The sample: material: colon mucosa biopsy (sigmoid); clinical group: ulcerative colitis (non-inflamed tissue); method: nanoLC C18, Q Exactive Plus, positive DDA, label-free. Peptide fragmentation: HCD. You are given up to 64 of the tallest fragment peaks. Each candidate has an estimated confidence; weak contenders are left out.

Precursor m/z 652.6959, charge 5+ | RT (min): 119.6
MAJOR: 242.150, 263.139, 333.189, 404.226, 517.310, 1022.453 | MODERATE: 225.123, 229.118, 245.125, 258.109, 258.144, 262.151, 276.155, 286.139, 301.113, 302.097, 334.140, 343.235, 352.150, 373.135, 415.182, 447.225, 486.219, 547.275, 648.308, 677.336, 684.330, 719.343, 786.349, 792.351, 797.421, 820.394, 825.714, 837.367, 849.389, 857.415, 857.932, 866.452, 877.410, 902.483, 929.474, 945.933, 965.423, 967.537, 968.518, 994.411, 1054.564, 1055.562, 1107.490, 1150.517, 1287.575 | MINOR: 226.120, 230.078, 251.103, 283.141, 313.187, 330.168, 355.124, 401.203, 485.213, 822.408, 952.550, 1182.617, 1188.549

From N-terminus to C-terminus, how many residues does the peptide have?
Peptide length = 29 residues.

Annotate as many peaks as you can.
262.151,y2
333.189,y3
404.226,y4
517.310,y5
677.336,y6
837.367,y7
965.423,y8
1022.453,y9
1150.517,y10
1287.575,y11
877.410,y15 2+
945.933,y16 2+
792.351,y20 3+
258.109,b3
373.135,b4
486.219,b5
245.125,y2-NH3
330.168,y6-H2O 2+
355.124,b4-H2O
301.113,int DNA
302.097,int DAD
415.182,int DADL
447.225,int AVEF
485.213,int EFAH

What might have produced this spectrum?
- ADADLDNAVEFAHHGVFYHQGQC[Carbamidomethyl]C[Carbamidomethyl]IAASR	confident, 99%

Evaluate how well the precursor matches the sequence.
Calculated m/z: 652.6945; error: +2.2 ppm.

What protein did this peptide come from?
Aldehyde dehydrogenase 1A1 (ALDH1A1, P00352), residues 280 to 308.

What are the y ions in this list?
y2, y3, y4, y5, y6, y7, y8, y9, y10, y11, y15, y16 and y20.

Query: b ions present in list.
b3, b4 and b5.